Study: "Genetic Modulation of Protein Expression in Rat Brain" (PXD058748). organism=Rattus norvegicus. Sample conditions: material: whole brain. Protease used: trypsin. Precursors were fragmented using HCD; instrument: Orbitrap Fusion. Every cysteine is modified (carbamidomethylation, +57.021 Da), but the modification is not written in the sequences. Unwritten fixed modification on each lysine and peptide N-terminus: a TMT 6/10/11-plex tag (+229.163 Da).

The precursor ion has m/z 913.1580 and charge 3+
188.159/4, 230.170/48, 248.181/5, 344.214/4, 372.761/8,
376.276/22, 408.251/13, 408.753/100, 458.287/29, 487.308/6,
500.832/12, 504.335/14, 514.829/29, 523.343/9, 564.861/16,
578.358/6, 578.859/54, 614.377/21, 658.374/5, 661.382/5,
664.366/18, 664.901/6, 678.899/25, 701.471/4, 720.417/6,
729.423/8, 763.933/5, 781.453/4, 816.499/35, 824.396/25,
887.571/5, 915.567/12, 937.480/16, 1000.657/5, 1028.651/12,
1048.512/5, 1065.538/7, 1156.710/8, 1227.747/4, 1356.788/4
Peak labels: 230.17: intact tag | 344.21: b1 | 376.28: y1 | 408.75: b3²⁺ | 458.29: b4²⁺ | 487.31: y2-NH3 | 504.34: y2 | 514.83: b5²⁺ | 578.86: b6²⁺ | 614.38: b7²⁺ | 664.37: y3 | 678.90: b8²⁺ | 701.47: b2 | 720.42: b9-H2O²⁺ | 729.42: b9²⁺ | 763.93: b10-H2O²⁺ | 816.50: b3 | 824.40: y4 | 887.57: a4 | 915.57: b4 | 937.48: y5 | 1000.66: a5 | 1028.65: b5 | 1048.51: y6-NH3 | 1065.54: y6 | 1156.71: b6 | 1227.75: b7 | 1356.79: b8
Peptide matches:
#1 NKDVLQAETSQQLCCQK (almost certain)
PTMs: only the fixed ones; Molecular formula: C106[13C]12H200N29[15N]3O37S2; Error: +0.5 ppm; Share of listed intensity explained: 85%; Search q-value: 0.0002; Protein match: Sorting nexin (Snx6, F7FPM8); Taxon: Rattus norvegicus; Neutral mass: 2736.452 Da; Residues the ladder does not order: S10-Q11